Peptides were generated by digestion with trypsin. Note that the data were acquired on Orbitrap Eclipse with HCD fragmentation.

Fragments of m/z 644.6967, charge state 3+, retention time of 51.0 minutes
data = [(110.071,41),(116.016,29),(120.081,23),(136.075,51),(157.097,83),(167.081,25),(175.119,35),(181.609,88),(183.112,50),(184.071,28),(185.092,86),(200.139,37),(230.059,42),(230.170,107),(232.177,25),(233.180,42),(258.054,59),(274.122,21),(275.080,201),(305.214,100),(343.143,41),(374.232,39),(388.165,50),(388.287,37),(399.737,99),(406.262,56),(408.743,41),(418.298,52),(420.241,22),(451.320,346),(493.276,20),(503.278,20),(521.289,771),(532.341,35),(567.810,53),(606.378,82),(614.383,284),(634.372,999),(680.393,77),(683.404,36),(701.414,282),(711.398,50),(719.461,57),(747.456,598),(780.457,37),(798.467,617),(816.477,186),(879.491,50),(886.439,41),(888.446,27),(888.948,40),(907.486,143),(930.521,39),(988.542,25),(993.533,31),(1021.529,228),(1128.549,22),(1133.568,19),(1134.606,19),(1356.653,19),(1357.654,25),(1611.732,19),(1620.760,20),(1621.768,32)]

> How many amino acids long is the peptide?
Number of residues: 11.

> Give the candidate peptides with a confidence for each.
[TMTpro]-TDILC[Carbamidomethyl]NLPSYK[TMTpro]
ID confidence: 0.99
Also possible: -

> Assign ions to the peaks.
Imm-Y = 136.075; internal PS-CO = 157.097; internal PS-H2O = 167.081; internal PS = 185.092; internal LC[Carbamidomethyl] = 274.122; internal C[Carbamidomethyl]N = 275.080; intact tag = 305.214; internal LC[Carbamidomethyl]N = 388.165; y4++ = 399.737; b1 = 406.262; y1 = 451.320; b2-H2O = 503.278; b2 = 521.289; a3 = 606.378; y2 = 614.383; b3 = 634.372; y3-H2O = 683.404; y3 = 701.414; a4 = 719.461; b4 = 747.456; y4-H2O = 780.457; y4 = 798.467; a5 = 879.491; b5 = 907.486; a6 = 993.533; b6 = 1021.529; b7 = 1134.606

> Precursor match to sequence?
Calculated m/z 644.6967 implies an error of 0.0 ppm.

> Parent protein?
F-box/SPRY domain-containing protein 1 (FBXO45, P0C2W1), residues 94 to 104.

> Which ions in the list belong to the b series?
b1, b2, b3, b4, b5, b6 and b7.

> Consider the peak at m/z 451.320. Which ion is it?
The annotation at m/z 451.320 is y1, which stands for the last residue (K), charge 1+.